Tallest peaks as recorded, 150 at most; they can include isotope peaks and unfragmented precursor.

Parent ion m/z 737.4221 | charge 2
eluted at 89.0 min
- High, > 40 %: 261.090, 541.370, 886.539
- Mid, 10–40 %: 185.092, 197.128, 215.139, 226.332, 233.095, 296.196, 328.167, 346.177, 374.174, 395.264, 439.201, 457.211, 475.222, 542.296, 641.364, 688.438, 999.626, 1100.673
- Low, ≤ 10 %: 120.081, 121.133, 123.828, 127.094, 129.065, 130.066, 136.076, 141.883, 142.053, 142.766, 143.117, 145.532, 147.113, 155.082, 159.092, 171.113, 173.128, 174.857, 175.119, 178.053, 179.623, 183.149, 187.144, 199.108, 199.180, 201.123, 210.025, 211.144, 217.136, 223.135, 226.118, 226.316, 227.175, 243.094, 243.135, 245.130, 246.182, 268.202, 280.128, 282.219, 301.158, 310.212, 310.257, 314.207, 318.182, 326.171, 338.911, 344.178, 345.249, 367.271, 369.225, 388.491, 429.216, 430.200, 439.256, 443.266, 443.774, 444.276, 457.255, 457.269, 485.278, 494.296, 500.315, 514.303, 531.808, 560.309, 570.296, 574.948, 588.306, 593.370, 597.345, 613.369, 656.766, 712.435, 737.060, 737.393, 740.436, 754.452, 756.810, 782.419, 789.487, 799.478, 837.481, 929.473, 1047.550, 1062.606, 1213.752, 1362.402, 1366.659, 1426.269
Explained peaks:
  147.11 y1
  246.18 y2
  345.25 y3
  541.37 y5
  688.44 y6
  789.49 y7
  886.54 y8
  443.77 y8^2
  999.63 y9
  500.32 y9^2
  1100.67 y10
  1213.75 y11
  261.09 b2
  374.17 b3
  475.22 b4
  588.31 b5
  457.21 b4-18
  570.30 b5-18
  233.10 a2
  346.18 a3
  560.31 a5
  171.11 int(PT-28)
  183.15 int(LP-28)
  187.14 int(LT-28)
  197.13 int(PV)
  199.11 int(PT)
  211.14 int(LP)
  215.14 int(LT)
  217.14 int(ML-28)
  245.13 int(ML)
  296.20 int(PVV)
  395.26 int(PVVV)
  443.27 int(FPVV)
  542.30 int(PTFPV)
  641.36 int(PTFPVV)
  120.08 Imm-F
  444.28 y8^2+i
Peptide: EMLTLPTFPVVVK, confident
Elemental formula: C70H116N14O18S; Mass error: -1.1 ppm; Intensity explained: 68%; Protein match: Synapsin-2 (Syn2, Q63537); Stretches of unproven order: E1-M2, P9-V10

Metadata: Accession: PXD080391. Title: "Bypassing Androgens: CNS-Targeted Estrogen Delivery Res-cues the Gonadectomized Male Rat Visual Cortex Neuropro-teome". Species: Rattus norvegicus. Recorded for this sample: strain: Brown Norway; material: visual cortex. Digestion enzyme: trypsin. Acquired on Orbitrap Exploris 480.